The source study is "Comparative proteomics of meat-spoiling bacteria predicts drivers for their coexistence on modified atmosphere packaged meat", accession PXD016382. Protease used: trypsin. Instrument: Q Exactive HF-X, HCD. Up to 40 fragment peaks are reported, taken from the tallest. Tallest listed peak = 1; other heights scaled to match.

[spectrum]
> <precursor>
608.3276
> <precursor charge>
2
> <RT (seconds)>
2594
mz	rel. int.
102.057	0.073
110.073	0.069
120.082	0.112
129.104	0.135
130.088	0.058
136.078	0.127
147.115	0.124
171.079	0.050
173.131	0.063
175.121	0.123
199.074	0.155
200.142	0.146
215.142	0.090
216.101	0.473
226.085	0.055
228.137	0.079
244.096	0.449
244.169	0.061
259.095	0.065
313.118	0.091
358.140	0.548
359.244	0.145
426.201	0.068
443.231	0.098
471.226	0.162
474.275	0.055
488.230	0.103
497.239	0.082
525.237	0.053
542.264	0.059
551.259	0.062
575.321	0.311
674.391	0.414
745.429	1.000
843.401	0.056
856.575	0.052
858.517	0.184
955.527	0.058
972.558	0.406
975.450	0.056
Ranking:
1. (cam)-GENIAVTDALR	leaning, 65%
2. GE(cam)NIAVTDALR	doubtful, 10%
3. other	doubtful, 25%
Neutral mass: 1214.641 Da
Peak labels, taking the likeliest candidate:
mz,ion
175.121,y1
359.244,y3
474.275,y4
575.321,y5
674.391,y6
745.429,y7
858.517,y8
972.558,y9
244.096,b2
358.140,b3
471.226,b4
542.264,b5
955.527,y9-NH3
226.085,b2-H2O
525.237,b5-NH3
216.101,a2
443.231,a4
200.142,internal NI-CO
228.137,internal NI
102.057,imm(E)